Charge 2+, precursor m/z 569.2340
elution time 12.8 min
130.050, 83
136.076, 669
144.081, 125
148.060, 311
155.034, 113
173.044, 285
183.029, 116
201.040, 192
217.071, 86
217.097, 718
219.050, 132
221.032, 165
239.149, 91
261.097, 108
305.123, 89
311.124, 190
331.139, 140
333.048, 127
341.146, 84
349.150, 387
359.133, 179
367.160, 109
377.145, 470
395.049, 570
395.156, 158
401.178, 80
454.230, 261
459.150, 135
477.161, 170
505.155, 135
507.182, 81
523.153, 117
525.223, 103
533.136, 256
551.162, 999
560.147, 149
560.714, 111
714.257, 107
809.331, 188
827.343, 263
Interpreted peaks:
  148.06 y1+ +E
  311.12 y2+ +Y
  714.26 b6+
  827.34 b7+ +L
  130.05 y1-H2O+
  809.33 b7-H2O+
  560.71 p-NH3++
  136.08 immonium Y
Matches:
1. EPEDENLYE	probable, 90%
Chemical formula: C48H68N10O22; Theoretical neutral mass: 1136.4510 Da; Source protein: NADH dehydrogenase [ubiquinone] 1 beta subcomplex subunit 11, mitochondrial (NDUFB11, Q9NX14); Position in protein: 60-68; Protein's organism: Homo sapiens; Precursor neutral mass: 1136.453 Da; Order taken from the database: E1-N6

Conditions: Source organism: Homo sapiens. Conditions of this sample: strain: A375; material: melanoma cells; genotype: wild type; extract: MHC class I immunopeptides (mild acid elution); method: Orbitrap Astral, data dependent acquisition. Protease digestion: not performed. How were the ions fragmented? By HCD.